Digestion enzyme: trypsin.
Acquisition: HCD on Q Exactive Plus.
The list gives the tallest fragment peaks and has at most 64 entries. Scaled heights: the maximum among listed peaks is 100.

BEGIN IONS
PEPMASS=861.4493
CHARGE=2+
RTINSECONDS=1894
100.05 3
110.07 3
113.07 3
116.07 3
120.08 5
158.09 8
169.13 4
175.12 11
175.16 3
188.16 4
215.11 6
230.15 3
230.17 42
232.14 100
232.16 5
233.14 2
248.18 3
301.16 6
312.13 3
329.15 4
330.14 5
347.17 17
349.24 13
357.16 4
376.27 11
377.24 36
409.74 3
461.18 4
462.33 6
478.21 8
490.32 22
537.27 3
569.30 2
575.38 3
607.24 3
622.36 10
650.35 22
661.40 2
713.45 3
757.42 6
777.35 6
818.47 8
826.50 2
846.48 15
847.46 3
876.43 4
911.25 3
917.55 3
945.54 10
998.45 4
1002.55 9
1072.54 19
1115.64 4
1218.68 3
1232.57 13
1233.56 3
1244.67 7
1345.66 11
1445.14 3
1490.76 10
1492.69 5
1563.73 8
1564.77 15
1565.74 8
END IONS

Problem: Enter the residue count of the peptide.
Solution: Its length is 13 residues.

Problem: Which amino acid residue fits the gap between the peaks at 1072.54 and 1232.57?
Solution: The match is cysteine (C) with carbamidomethylation: gap 160.03, residue mass 160.03.

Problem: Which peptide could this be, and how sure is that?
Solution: [TMT6plex]-FIC[Carbamidomethyl]PVVGLEMN[Deamidated]GR, 0.99

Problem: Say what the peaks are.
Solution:
| m/z | ion |
|---|---|
| 175.12 | y1 |
| 232.14 | y2 |
| 347.17 | y3 |
| 478.21 | y4 |
| 607.24 | y5 |
| 777.35 | y7 |
| 876.43 | y8 |
| 1072.54 | y10 |
| 1232.57 | y11 |
| 1345.66 | y12 |
| 377.24 | b1 |
| 490.32 | b2 |
| 650.35 | b3 |
| 846.48 | b5 |
| 945.54 | b6 |
| 1002.55 | b7 |
| 1115.64 | b8 |
| 1244.67 | b9 |
| 1490.76 | b11 |
| 158.09 | y1-NH3 |
| 215.11 | y2-NH3 |
| 329.15 | y3-H2O |
| 330.14 | y3-NH3 |
| 461.18 | y4-NH3 |
| 349.24 | a1 |
| 462.33 | a2 |
| 622.36 | a3 |
| 917.55 | a6 |
| 357.16 | internal C[Carbamidomethyl]PV |
| 120.08 | imm(F) |
| 230.17 | tag ion |

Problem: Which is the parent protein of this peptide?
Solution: Replication termination factor 2 (RTF2, Q5ZJN1), residues 119 to 131 (other genes whose proteins hold it: 1).

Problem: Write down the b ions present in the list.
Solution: b1, b2, b3, b5, b6, b7, b8, b9 and b11.

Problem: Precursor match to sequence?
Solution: Calculated m/z 861.4494 implies an error of -0.2 ppm.

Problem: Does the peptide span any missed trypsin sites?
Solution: Count: 0.